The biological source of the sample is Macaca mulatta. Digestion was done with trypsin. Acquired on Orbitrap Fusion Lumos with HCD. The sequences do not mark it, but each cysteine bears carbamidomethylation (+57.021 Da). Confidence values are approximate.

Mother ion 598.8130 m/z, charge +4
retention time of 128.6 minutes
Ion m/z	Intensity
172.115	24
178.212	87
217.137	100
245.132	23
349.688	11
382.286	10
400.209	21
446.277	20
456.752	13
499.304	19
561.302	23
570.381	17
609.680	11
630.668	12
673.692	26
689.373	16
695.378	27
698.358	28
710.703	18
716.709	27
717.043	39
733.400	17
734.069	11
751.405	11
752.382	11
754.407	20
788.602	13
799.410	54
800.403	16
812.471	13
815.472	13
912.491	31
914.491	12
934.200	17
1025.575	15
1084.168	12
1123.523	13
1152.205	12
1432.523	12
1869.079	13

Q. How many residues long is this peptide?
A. The peptide has 20 residues.

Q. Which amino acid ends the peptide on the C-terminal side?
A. Arginine (R).

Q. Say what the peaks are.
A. a2 at 217.137 | y7 at 799.410 | y18(3+) M+1 at 717.043 | y8 at 912.491 | y6 at 698.358 | y18(3+) at 716.709 | y17(3+) at 673.692 | b2 at 245.132 | y5 at 561.302 | y7(2+) at 400.209 | y4 at 446.277 | y19(3+) at 754.407 | y9 at 1025.575 | y8(2+) at 456.752 | y16(3+) at 630.668 | y13(2+) at 751.405 | y6(2+) at 349.688

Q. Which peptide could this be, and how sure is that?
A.
1. MLEEIM(+15.99)KYEALILTHDASIR, probability 0.95

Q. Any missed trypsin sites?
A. Yes, 1; the enzyme did not cut after K7.

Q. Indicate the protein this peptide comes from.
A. Fibrinogen gamma chain (EGK_16177, F6UYY8), residues 115 to 134 (other genes whose proteins hold it: 1).

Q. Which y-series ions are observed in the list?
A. y4, y5, y6, y7, y8, y9, y13, y16, y17, y18 and y19.